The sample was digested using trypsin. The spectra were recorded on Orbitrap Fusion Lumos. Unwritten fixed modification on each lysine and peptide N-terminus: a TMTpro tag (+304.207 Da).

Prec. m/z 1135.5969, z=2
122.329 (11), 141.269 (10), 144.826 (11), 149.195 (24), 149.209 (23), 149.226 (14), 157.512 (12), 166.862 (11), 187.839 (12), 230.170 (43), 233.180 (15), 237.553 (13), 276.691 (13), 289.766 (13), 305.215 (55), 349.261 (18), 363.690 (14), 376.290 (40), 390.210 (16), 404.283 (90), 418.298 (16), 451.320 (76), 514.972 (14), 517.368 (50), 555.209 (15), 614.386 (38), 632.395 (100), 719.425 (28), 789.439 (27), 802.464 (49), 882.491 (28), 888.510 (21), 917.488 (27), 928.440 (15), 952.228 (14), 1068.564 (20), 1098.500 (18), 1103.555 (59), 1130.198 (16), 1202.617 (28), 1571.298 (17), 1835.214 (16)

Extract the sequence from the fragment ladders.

The 2+ precursor ion, m/z 1135.5969, has neutral mass 2269.179 Da.

With water plus a proton (19.018) as the starting point, the y ladder from the C-terminus reads:
y1 451.320: +432.302 = K(+304.21)
y2 614.386: +163.066 = Y
y4 802.464: +188.078 = possibly G + M, or S + T
y5 917.488: +115.024 = D
y ion 1103.555: +186.067 = possibly W, or A + D, or E + G
y ion 1202.617: +99.062 = V
Difference between MH+ and the last y ion: 1067.57 = a gap that this step does not resolve

b series (read from the N-terminus; start 1.007, a proton):
b1 404.283: +403.276 = V with the terminal +304.21
b2 517.368: +113.085 = L/I
b3 632.395: +115.027 = maybe D
b4 719.425: +87.030 = S
b5 882.491: +163.066 = Y
b6 1068.564: +186.073 = W

Combined: VL<115.027>SYWV<186.067>D<188.078>YK. These steps give only the mass of each gap. Leu and Ile weigh the same, so both are written L.

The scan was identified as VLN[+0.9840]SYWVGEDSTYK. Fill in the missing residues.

115.027: N[+0.9840], 115.027 by calculation
186.067: GE, 186.064 by calculation
188.078: ST, 188.080 by calculation
Calculated mass 2269.176 Da; observed 2269.179 Da.

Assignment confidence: near certain, 99%
Fragment assignments:
y1 +K: 451.320
y2 +Y: 614.386
y4 +ST: 802.464
y5 +D: 917.488
y7 +GE: 1103.555
y8 +V: 1202.617
b1 +V: 404.283
b2 +L: 517.368
b3 +N[+0.9840]: 632.395
b4 +S: 719.425
b5 +Y: 882.491
b6 +W: 1068.564
a1: 376.290
tag ion: 305.215